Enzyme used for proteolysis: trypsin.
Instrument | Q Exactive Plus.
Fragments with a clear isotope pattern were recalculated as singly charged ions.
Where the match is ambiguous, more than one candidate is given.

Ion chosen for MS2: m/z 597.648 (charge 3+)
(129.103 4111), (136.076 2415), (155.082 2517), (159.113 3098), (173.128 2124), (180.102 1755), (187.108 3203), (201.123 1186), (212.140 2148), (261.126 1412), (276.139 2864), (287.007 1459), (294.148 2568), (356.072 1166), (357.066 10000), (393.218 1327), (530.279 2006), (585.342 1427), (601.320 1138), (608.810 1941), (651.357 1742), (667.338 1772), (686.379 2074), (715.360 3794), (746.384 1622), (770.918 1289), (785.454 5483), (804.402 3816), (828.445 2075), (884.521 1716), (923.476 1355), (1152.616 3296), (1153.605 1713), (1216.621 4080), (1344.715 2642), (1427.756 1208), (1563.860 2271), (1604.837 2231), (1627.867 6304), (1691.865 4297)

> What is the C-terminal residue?
K = lysine.

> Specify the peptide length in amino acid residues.
15 residues.

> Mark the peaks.
y2 294.148
y3 393.218
y4 530.279
y5 601.320
y6 715.360
y7 828.445
y10 1216.621
y10²⁺ 608.810
y11 1344.715
y12²⁺ 746.384
y13 1604.837
y14 1691.865
b2 187.108
y1-H2O 129.103
y2-H2O 276.139
y6-CH4SO 651.357
y10-CH4SO 1152.616
y12-CH4SO 1427.756
y14-CH4SO 1627.867
a2 159.113
imm(Y) 136.076
y10-CH4SO+i 1153.605

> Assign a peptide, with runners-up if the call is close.
1. VSLM(ox)KPYQINAHVM(ox)K, firm, 99%